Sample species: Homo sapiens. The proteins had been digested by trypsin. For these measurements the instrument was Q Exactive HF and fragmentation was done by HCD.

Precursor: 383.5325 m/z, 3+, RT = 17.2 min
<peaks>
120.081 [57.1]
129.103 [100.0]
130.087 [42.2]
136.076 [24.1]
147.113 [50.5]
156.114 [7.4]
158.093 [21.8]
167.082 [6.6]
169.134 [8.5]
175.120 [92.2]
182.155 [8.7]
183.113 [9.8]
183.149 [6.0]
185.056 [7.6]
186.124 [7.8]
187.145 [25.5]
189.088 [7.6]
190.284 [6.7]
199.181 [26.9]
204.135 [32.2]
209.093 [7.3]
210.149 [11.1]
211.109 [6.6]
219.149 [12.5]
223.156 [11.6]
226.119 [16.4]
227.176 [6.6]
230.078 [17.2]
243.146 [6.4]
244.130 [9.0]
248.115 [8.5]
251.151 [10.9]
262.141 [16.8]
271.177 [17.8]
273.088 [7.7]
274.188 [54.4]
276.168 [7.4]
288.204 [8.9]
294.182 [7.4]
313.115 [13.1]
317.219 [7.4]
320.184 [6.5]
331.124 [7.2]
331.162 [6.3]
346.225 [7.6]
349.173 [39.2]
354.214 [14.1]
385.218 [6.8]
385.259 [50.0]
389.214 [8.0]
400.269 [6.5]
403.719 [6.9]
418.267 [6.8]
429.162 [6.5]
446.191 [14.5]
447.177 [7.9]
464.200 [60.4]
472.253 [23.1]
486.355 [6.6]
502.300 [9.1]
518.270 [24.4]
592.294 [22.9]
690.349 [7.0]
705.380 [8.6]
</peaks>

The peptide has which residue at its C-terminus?
Lysine, K.

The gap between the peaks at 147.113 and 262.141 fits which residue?
The step is 115.028; aspartate (D) has residue mass 115.027 and matches it.

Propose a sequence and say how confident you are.
LNDTIKN[Deamidated]SDK
Probability: 99%

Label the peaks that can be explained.
147.113 [y1], 262.141 [y2], 349.173 [y3], 464.200 [y4], 592.294 [y5], 705.380 [y6], 403.719 [y7²⁺], 129.103 [y1-H2O], 130.087 [y1-NH3], 244.130 [y2-H2O], 331.162 [y3-H2O], 446.191 [y4-H2O], 447.177 [y4-NH3], 211.109 [b2-NH3], 313.115 [internal NDT-H2O], 331.124 [internal NDT]

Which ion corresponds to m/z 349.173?
Identity of m/z 349.173: y3 - the last 3 residues (SDK), charge 1+.

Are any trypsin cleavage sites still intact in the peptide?
Cleavage did not occur after K6; the total is 1.

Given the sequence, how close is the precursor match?
The deviation from the calculated m/z of 383.5313 is +3.1 ppm.

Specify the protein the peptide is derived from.
Telomere-associated protein RIF1 (RIF1, Q5UIP0), residues 104 to 113.